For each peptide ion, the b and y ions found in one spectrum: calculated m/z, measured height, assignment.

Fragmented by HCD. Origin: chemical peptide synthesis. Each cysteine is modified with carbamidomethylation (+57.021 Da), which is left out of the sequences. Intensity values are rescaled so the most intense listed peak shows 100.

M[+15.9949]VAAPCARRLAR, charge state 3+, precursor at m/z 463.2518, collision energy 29
175.119 16 y1
247.111 4 b2
318.148 3 b3
500.285 22 y8++
535.804 24 y9++
571.322 100 y10++
620.856 10 y11++

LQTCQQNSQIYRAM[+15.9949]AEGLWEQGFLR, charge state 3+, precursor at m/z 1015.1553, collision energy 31
175.119 38 y1
242.150 100 b2
288.203 8 y2
343.198 31 b3
492.293 14 y4
620.352 31 y5
631.287 7 b5
749.394 21 y6
840.420 9 y14++
905.422 7 b15++
921.951 15 y15++
935.473 30 y7
978.493 9 y16++
998.454 12 b17++
1086.039 17 y18++
1105.579 27 y9
1143.060 31 y19++
1207.089 25 y20++
1234.621 16 y10
1271.119 11 y21++
1305.659 16 y11
1351.134 12 y22++

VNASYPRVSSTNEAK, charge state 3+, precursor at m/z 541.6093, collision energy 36
147.113 64 y1
214.119 73 b2
218.150 100 y2
285.156 11 b3
347.193 10 y3
461.235 12 y4
487.756 3 b9++
496.262 3 y9++
544.788 63 y10++
562.283 8 y5
626.320 55 y11++
649.315 8 y6
669.836 71 y12++
705.355 97 y13++
736.347 8 y7
762.376 92 y14++
835.416 7 y8
974.505 4 b9
1088.569 20 y10
1251.633 2 y11